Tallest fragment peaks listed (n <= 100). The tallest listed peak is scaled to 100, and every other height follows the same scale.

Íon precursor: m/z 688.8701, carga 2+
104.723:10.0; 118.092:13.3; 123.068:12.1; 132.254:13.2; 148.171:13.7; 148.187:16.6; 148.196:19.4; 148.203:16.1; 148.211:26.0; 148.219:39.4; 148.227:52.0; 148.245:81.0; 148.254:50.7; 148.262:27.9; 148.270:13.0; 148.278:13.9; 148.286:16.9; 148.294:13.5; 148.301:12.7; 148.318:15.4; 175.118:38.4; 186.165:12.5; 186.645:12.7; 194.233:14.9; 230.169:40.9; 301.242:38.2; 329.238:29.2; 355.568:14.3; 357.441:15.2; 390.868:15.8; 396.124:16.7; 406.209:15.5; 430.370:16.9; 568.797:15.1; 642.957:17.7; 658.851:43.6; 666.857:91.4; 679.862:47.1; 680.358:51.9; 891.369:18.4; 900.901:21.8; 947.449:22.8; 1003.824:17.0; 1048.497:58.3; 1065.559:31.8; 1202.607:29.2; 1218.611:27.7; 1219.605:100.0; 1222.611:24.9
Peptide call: (+229.16)-VTSGSTTTTHR (90%)
Modifications: a TMT 6/10/11-plex tag on the N-terminus | Chemical formula: C53[13C]4H98N17[15N]O21 | Calculated mass: 1375.7258 Da | Precursor mass error: -0.1 ppm | Share of listed intensity explained: 28% | Bonds covered: 4 of 10 | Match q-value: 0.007 | Observed mass: 1375.726 Da | Residues whose order the peaks leave open: S3-T9
Annotation: 175.12 (y1) | 230.17 (whole tag) | 301.24 (a1) | 329.24 (b1) | 679.86 (p-H2O++) | 680.36 (p-NH3++) | 947.45 (y9) | 1048.50 (y10) | 1065.56 (b9) | 1202.61 (b10)

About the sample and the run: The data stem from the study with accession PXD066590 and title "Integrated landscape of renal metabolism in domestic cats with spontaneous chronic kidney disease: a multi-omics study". The sample was prepared from Felis catus. The sample: material: kidney medulla. Enzyme used for proteolysis: trypsin. Mass spectrometer: Orbitrap Fusion Lumos.